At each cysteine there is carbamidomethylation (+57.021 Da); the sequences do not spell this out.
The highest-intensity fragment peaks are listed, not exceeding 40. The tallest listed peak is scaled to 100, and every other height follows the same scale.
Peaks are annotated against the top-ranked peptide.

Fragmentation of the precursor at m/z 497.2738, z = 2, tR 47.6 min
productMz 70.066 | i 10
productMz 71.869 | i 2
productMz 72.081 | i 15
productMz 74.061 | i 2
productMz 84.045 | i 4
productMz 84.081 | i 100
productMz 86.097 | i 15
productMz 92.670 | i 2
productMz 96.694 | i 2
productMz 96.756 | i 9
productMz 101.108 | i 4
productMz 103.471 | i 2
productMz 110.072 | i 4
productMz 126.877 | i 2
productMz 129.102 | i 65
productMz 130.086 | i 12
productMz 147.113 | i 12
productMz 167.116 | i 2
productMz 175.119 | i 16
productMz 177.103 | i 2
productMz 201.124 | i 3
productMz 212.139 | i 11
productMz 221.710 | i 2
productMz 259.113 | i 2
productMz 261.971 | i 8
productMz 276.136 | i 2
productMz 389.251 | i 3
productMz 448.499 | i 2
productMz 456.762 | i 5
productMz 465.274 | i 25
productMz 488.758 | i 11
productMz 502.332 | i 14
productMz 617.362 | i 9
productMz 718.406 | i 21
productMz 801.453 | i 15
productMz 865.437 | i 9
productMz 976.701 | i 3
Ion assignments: 74.06 imm(T); 84.08 imm(K-NH3); 86.10 imm(L/I); 101.11 a1; 175.12 y1; 212.14 b2-CH4SO; 259.11 b2-NH3; 276.14 b2; 389.25 y3; 465.27 parent-CH4SO(2+); 488.76 parent-NH3(2+); 502.33 y4; 617.36 y5; 718.41 y6; 865.44 y7
Best match: KM(ox)TDIITR
Confidence: secure, 99%
Modifications: oxidation on M2 | Precursor mass error: +0.6 ppm | Share of listed intensity explained: 57% | Cleavages seen: 6 of 7 | Protein match: Small ribosomal subunit protein eS1 (TRIADDRAFT_36460, B3S6Y0) | Measured neutral mass: 992.533 Da

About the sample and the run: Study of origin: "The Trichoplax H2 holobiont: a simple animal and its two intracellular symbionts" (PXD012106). Species: Trichoplax sp. H2. Recorded for this sample: material: whole animals. The protease used was trypsin. Acquired on Q Exactive with HCD.